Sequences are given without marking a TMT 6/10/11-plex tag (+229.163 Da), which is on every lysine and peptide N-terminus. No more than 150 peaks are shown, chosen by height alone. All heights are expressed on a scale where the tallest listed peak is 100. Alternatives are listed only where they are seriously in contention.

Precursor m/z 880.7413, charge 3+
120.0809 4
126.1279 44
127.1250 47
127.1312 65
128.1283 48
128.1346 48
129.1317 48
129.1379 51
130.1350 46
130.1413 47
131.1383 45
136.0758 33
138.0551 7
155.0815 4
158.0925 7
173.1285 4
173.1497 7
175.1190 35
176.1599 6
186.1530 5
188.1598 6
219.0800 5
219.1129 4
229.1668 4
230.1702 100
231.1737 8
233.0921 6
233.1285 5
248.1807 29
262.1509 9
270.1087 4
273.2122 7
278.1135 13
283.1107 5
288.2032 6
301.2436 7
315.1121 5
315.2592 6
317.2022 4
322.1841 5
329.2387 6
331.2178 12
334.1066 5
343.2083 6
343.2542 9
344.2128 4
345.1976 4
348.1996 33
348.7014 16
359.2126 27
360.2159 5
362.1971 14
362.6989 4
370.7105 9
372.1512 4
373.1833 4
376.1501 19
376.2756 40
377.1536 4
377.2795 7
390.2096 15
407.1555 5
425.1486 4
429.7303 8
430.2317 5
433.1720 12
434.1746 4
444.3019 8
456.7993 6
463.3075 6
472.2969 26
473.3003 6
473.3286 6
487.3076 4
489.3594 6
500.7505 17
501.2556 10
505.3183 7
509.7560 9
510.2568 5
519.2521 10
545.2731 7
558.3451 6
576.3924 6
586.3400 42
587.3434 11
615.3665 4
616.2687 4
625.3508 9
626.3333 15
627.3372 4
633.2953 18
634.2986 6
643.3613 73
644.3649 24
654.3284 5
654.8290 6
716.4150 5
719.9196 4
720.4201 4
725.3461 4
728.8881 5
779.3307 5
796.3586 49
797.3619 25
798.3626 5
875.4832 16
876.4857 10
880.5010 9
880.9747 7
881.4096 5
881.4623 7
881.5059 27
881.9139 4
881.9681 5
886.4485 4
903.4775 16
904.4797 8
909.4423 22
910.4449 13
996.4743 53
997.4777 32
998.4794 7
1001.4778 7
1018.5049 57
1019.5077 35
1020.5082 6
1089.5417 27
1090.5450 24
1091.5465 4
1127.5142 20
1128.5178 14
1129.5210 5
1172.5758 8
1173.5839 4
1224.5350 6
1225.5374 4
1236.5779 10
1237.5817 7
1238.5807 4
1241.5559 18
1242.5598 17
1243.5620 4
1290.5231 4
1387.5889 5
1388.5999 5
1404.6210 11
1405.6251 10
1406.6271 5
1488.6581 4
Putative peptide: EINGPYDAM(ox)YNMSIYNEQSR (90%)
PTMs: oxidation on M9
Theoretical neutral mass: 2639.1835 Da
Intensity explained: 77%
Cleavages seen: 18 of 19
Fragment assignments: tag reporter at 126.1279; tag reporter at 127.1250; tag reporter at 127.1312; tag reporter at 128.1283; tag reporter at 128.1346; tag reporter at 129.1317; tag reporter at 129.1379; tag reporter at 130.1350; tag reporter at 130.1413; tag reporter at 131.1383; imm Y at 136.0758; int. GP at 155.0815; y1-NH3 at 158.0925; y1 at 175.1190; int. AM(ox) at 219.0800; intact tag at 230.1702; intact tag iso1 at 231.1737; y2 at 262.1509; int. YN at 278.1135; a1 at 331.2178; int. DAM(ox) at 334.1066; b1 at 359.2126; b1 iso1 at 360.2159; int. NEQ at 372.1512; y3-NH3 at 373.1833; int. PYD at 376.1501; int. PYD iso1 at 377.1536; y3 at 390.2096; int. YNE at 407.1555; int. M(ox)YN at 425.1486; int. GPYD at 433.1720; int. GPYD iso1 at 434.1746; a2 at 444.3019; b2 at 472.2969; b2 iso1 at 473.3003; y4 at 519.2521; a3 at 558.3451; b3 at 586.3400; b3 iso1 at 587.3434; a4 at 615.3665; y5-NH3 at 616.2687; b4-H2O at 625.3508; b4-NH3 at 626.3333; b4-NH3 iso1 at 627.3372; y5 at 633.2953; y5 iso1 at 634.2986; b4 at 643.3613; b4 iso1 at 644.3649; y6-NH3 at 779.3307; y6 at 796.3586; y6 iso1 at 797.3619; y6 iso2 at 798.3626; a6 at 875.4832; a6 iso1 at 876.4857; b6-NH3 at 886.4485; b6 at 903.4775; b6 iso1 at 904.4797; y7 at 909.4423; y7 iso1 at 910.4449; y8 at 996.4743; y8 iso1 at 997.4777; y8 iso2 at 998.4794; b7-NH3 at 1001.4778; b7 at 1018.5049; b7 iso1 at 1019.5077; b7 iso2 at 1020.5082; b8 at 1089.5417; b8 iso1 at 1090.5450; b8 iso2 at 1091.5465; y9 at 1127.5142; y9 iso1 at 1128.5178; y9 iso2 at 1129.5210; b9-CH4SO at 1172.5758; b9-CH4SO iso1 at 1173.5839; y10-NH3 at 1224.5350; y10-NH3 iso1 at 1225.5374; b9 at 1236.5779; b9 iso1 at 1237.5817; b9 iso2 at 1238.5807; y10 at 1241.5559; y10 iso1 at 1242.5598; y10 iso2 at 1243.5620; y11-NH3 at 1387.5889; y11-NH3 iso1 at 1388.5999; y11 at 1404.6210; y11 iso1 at 1405.6251; y11 iso2 at 1406.6271

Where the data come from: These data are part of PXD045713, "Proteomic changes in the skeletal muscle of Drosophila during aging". The analysed material came from Drosophila melanogaster. Recorded for this sample: run type: fraction series; strain: w1118; material: thorax (skeletal muscle), male; mixed conditions: age 1 week and 8 weeks; fraction: 15. For digestion, trypsin was used. Instrument: Orbitrap Fusion (fragmentation by HCD).